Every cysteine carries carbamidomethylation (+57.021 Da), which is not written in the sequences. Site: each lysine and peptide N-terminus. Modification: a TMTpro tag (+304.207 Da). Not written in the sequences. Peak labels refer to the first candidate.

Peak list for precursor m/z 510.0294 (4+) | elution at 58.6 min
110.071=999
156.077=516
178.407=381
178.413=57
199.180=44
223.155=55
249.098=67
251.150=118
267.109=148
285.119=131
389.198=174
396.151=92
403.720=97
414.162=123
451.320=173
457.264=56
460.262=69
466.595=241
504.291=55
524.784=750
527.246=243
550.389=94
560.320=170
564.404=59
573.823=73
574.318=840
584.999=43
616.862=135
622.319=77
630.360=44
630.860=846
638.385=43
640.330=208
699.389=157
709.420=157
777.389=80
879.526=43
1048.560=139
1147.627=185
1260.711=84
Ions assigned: imm. H = 110.071 | y1 = 156.077 | internal-IH-28 = 223.155 | internal-IH = 251.150 | y2-18 = 267.109 | y2 = 285.119 | y6^2 = 389.198 | y3-18 = 396.151 | b4^2 = 403.720 | y3 = 414.162 | b5^2 = 460.262 | b9^3 = 466.595 | b10^3 = 504.291 | b6^2 = 524.784 | y4 = 527.246 | b7^2 = 574.318 | b12^3 = 584.999 | y5-18 = 622.319 | b8^2 = 630.860 | y5 = 640.330 | b9^2 = 699.389 | y6 = 777.389 | b6 = 1048.560 | b7 = 1147.627 | b8 = 1260.711
Call: TRDELEVIHLIEEH (secure)
Formula: C83[13C]7H146N22[15N]2O29
Precursor mass error: +1.1 ppm
Explained intensity: 80%
Cleavages seen: 10 of 13
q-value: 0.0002
Residues whose order the peaks leave open: T1-E4

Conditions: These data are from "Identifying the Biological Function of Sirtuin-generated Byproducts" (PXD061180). The origin of the sample is Homo sapiens. Sample details: strain: HCT116; material: cell lysate; extract: soluble fraction after 48-58 °C heat gradient; multiplexed treatments: water control, O-acetyl-ADP-ribose, ADP-ribose, nicotinamide, NAD, AMP (1 mM each). Cleaved with trypsin. Acquisition: HCD on Orbitrap Fusion Lumos.